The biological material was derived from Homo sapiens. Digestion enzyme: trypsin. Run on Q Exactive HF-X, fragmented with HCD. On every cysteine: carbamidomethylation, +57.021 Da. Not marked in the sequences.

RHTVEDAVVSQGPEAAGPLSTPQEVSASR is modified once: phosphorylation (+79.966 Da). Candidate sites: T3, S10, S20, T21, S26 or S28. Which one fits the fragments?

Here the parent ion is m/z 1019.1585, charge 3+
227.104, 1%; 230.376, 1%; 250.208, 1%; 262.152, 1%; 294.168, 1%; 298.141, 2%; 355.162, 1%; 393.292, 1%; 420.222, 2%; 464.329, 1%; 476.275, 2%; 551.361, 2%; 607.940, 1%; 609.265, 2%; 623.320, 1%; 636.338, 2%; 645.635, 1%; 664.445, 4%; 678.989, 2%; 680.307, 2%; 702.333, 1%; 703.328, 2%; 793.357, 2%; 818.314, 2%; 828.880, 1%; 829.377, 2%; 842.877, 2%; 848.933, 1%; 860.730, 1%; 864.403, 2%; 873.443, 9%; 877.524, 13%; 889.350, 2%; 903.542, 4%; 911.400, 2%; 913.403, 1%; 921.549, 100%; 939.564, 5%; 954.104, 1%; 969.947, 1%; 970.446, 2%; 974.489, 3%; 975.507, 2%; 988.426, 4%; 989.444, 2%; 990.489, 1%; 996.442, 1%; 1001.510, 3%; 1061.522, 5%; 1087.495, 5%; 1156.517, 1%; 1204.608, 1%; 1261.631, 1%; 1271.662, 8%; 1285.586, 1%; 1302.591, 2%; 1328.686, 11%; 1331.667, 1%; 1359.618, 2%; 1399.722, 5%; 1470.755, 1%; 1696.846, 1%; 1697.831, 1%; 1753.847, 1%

It sits on T3: RHT(ph)VEDAVVSQGPEAAGPLSTPQEVSASR. Looking at b6 at 818.314, b8 at 988.426 and b9 at 1087.495, the match is with T3, not with S10. y12 at 1271.662, y13 at 1328.686 and y14 at 1399.722 can be matched with the modification on T3, but not with it on S20. It is T3, and not T21, that fits y12 at 1271.662, y13 at 1328.686 and y14 at 1399.722.

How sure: 99%
What each peak is: y2 at 262.152; b2 at 294.168; internal PEA at 298.141; internal PQE at 355.162; y4 at 420.222; b4-98 at 476.275; y12(2+) at 636.338; b12(2+) at 680.307; b14(2+) at 793.357; b6 at 818.314; b15(2+) at 828.880; b15(2+) M+1 at 829.377; y17(2+) at 848.933; b16(2+) at 864.403; y8 at 873.443; b7 at 889.350; y9 at 974.489; b8 at 988.426; b19-17(2+) at 989.444; y10 at 1061.522; b9 at 1087.495; b10-18 at 1156.517; b11-98 at 1204.608; b12-98 at 1261.631; y12 at 1271.662; b11 at 1302.591; y13 at 1328.686; b12 at 1359.618; y14 at 1399.722; y15 at 1470.755; y17 at 1696.846; y18 at 1753.847